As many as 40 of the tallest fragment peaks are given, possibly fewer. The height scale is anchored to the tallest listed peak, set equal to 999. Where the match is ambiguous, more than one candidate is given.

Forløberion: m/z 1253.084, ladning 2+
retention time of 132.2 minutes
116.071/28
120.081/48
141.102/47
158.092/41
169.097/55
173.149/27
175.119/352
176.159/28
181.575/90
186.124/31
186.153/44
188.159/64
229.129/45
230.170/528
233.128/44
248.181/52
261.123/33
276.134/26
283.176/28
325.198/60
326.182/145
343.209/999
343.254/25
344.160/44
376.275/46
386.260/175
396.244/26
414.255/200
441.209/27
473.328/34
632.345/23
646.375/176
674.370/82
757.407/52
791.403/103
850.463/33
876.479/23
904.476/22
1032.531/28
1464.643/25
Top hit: (+229.16)-PSPYM(+15.99)FQC(+57.02)ITEDFSVDPAR, probability 85%
PTMs: a TMT 6/10/11-plex tag on the N-terminus, oxidation on M5 and carbamidomethylation on C8 | Molecular formula: C108[13C]4H166N25[15N]O35S2 | Explained intensity: 84% | Bonds covered: 5 of 18 | Order not fixed by the main ion series: P1-S2, P3-Y4, M5-D12, F13-D16, P17-A18
Assignments: 343.209 = y_3, 230.170 = whole tag, 175.119 = y_1, 414.255 = b_2, 646.375 = a_4, 386.260 = a_2, 326.182 = y_3-NH3, 791.403 = y_7, 674.370 = b_4, 325.198 = y_3-H2O, 169.097 = internal-PA, 757.407 = b_5-CH4SO, 120.081 = F immonium, 141.102 = internal-PA-CO, 229.129 = y_2-NH3, 233.128 = internal-PY-CO, 158.092 = y_1-NH3, 261.123 = internal-PY, 1032.531 = b_7-CH4SO, 441.209 = y_4-NH3, 396.244 = b_2-H2O, 276.134 = internal-FQ, 904.476 = b_6-CH4SO

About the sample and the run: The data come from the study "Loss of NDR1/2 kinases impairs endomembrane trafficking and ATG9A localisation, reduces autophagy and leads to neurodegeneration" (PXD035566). This sample is of Mus musculus origin. Recorded for this sample: strain: C57BL/6J background; material: hippocampus; time: postnatal day 20; extract: total proteome (phospho-enrichment flow-through), high-pH reversed-phase fraction; tmt mix: 5 control and 5 Ndr1/2 double knockout hippocampi; fraction: high-pH fraction 4. Proteolysis was carried out with trypsin. Instrument: Orbitrap Eclipse; fragmentation: HCD.